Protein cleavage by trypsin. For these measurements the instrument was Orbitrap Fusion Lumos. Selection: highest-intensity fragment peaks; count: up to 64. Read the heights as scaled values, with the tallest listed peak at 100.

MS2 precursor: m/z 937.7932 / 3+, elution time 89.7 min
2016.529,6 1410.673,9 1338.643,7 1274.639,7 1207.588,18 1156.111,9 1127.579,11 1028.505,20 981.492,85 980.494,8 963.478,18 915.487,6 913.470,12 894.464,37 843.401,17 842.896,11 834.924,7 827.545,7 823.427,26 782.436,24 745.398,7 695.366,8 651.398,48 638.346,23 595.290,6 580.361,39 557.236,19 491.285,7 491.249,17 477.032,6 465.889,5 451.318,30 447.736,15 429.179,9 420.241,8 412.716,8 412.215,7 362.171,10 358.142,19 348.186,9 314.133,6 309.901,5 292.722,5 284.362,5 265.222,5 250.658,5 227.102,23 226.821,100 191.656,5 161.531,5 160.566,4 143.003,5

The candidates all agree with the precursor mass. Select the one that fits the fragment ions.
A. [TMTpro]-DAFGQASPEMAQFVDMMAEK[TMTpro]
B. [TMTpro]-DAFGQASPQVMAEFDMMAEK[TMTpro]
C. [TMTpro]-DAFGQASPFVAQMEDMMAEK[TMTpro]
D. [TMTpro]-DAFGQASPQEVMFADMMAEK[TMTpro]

Answer: A

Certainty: firm
Fragment ions: 451.318 -> y1, 580.361 -> y2, 651.398 -> y3, 782.436 -> y4, 913.470 -> y5, 1028.505 -> y6, 1127.579 -> y7, 1274.639 -> y8, 420.241 -> b1, 638.346 -> b3, 695.366 -> b4, 823.427 -> b5, 894.464 -> b6, 981.492 -> b7, 1207.588 -> b9, 1338.643 -> b10, 963.478 -> b7-H2O, 227.102 -> internal PE, 314.133 -> internal SPE, 358.142 -> internal PEM, 362.171 -> internal FVD, 429.179 -> internal PEMA, 557.236 -> internal PEMAQ